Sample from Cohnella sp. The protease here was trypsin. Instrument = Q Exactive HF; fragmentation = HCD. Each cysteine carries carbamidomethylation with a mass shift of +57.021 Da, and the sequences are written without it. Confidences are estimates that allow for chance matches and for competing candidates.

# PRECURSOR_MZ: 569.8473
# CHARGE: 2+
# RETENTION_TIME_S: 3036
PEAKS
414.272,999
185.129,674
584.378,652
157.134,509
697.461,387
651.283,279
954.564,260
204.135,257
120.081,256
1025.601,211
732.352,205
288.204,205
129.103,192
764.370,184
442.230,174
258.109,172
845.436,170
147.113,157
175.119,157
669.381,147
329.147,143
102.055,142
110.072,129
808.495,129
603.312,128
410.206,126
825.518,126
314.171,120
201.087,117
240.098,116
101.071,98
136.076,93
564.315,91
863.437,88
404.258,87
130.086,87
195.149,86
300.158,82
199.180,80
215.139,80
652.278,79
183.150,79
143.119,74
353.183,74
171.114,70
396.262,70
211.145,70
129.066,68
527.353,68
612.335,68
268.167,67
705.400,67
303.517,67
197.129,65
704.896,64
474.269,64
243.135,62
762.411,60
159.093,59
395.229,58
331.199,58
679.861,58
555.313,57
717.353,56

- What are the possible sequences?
  IAEQLGLPLGK
ID confidence: 0.99
Close rivals: none close

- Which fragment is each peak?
  101.071: immonium Q | 102.055: immonium E | 129.103: y(1)-H2O | 130.086: y(1)-NH3 | 143.119: int LG-CO | 147.113: y(1) | 157.134: a(2) | 171.114: int LG | 183.150: int LP-CO | 185.129: b(2) | 201.087: int AE | 204.135: y(2) | 211.145: int LP | 240.098: int EQ-H2O | 258.109: int EQ | 268.167: int GLP | 314.171: b(3) | 329.147: int AEQ | 396.262: y(4)-H2O | 414.272: y(4) | 442.230: b(4) | 527.353: y(5) | 555.313: b(5) | 584.378: y(6) | 612.335: b(6) | 697.461: y(7) | 808.495: y(8)-NH3 | 825.518: y(8) | 954.564: y(9) | 1025.601: y(10)

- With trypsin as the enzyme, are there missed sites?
  None.

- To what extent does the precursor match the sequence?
  The deviation from the calculated m/z of 569.8452 is +3.8 ppm.

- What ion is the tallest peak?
  The m/z 414.272 peak is y(4), meaning the last 4 residues (PLGK), charge 1+.